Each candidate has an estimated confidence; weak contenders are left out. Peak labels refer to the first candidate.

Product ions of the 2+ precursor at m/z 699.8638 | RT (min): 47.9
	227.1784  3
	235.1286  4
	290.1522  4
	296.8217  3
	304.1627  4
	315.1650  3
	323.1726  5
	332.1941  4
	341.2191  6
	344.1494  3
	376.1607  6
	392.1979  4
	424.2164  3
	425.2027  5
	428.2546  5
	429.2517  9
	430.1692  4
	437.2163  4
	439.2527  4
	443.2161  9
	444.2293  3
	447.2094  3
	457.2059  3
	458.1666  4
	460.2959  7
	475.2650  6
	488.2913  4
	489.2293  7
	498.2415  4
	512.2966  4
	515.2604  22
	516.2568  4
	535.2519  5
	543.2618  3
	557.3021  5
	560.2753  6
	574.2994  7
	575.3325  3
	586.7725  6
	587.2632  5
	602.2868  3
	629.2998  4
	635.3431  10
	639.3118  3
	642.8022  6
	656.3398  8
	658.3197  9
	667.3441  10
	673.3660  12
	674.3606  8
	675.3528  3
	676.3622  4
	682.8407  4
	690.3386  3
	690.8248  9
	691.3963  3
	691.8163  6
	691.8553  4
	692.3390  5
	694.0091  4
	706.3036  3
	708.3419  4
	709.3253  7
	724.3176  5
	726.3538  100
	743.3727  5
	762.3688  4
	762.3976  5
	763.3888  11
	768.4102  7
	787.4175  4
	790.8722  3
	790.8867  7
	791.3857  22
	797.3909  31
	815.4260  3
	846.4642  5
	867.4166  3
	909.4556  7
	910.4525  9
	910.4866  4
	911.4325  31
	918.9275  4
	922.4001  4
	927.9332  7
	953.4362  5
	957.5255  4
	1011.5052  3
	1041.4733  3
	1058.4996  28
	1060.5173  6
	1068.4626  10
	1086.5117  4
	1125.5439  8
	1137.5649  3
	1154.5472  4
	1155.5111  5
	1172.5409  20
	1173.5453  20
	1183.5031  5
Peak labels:
ion	m/z
b2	227.1784
b3	341.2191
NFN internal	376.1607
PNPQ internal	437.2163
y8-H2O 2+	447.2094
b4	488.2913
y4	515.2604
y10 2+	586.7725
y5	629.2998
b6-NH3	656.3398
b6	673.3660
y6-H2O	708.3419
y6-NH3	709.3253
y6	726.3538
y7	797.3909
y8	911.4325
y9-NH3	1041.4733
y9	1058.4996
y10-H2O	1154.5472
y10-NH3	1155.5111
y10	1172.5409
y10 M+1	1173.5453
Candidates:
1. LINFNAPNPQDR (0.99)
PTMs: none; Formula: C61H95N19O19; Precursor error: +5.6 ppm; Intensity explained: 44%; Bonds covered: 7 of 11; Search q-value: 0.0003; Protein match: IQ motif and SEC7 domain-containing protein 1 (IQSEC1, Q6DN90); Position in protein: 839-850; Species: Homo sapiens; Cleavage: one end was not made by the enzyme; Stretches of unproven order: P9-R12

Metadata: Sampled organism(s): Homo sapiens. Recorded for this sample: material: cerebral cortex; clinical group: chronic traumatic encephalopathy; extract: sarkosyl-insoluble fraction. The digest was prepared with trypsin. Measured on timsTOF Pro.